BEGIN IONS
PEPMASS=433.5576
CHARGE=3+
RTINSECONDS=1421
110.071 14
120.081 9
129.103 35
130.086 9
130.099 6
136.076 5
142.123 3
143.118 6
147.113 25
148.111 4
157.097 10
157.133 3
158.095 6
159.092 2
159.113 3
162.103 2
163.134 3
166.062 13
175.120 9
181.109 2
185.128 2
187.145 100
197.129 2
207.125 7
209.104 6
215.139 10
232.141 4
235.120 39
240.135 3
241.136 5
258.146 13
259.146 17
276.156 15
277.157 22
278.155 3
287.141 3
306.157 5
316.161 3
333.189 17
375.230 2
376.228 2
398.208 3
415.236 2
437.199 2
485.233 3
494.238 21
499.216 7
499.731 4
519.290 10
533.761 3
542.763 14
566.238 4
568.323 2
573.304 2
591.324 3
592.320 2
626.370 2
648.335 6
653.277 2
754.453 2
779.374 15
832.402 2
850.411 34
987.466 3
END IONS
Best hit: TLPHAMESVTGR [confident, 99%]
Modifications: none
Molecular formula: C54H91N17O18S
Monoisotopic mass: 1297.6449 Da
Intensity explained: 61%
Cleavages seen: 9 of 11
Residues the ladder does not order: T1-L2, S8-V9
Labelled peaks: 110.071: H immonium | 158.095: y1-NH3+ | 175.120: y1+ | 181.109: int. HA-CO | 187.145: a2+ | 197.129: b2-H2O+ | 207.125: int. PH-CO | 209.104: int. HA | 215.139: b2+ | 232.141: y2+ | 235.120: int. PH | 240.135: int. VTG-H2O | 258.146: int. VTG | 306.157: int. PHA | 316.161: y3-NH3+ | 333.189: y3+ | 415.236: y4-NH3+ | 437.199: int. PHAM | 485.233: y9-H2O++ | 494.238: y9++ | 519.290: y5+ | 533.761: y10-H2O++ | 542.763: y10++ | 566.238: int. PHAME | 648.335: y6+ | 653.277: int. PHAMES | 779.374: y7+ | 832.402: y8-H2O+ | 850.411: y8+ | 987.466: y9+

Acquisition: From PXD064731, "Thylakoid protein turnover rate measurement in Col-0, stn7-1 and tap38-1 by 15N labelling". The analysed material came from Arabidopsis thaliana. Thylakoid proteins reduced (TCEP), alkylated (iodoacetamide), trypsin in-solution digest, C18 desalting; nano-LC (Ultimate 3000, PepMap C18) on Orbitrap Exploris 240 with a long acetonitrile gradient; 15N metabolic labelling for turnover. Conditions of this sample: strain: Col-0; genotype: wild type; treatment: 15N metabolic labelling. Digestion: trypsin. The instrument was Orbitrap Exploris 240, and the fragmentation method was HCD.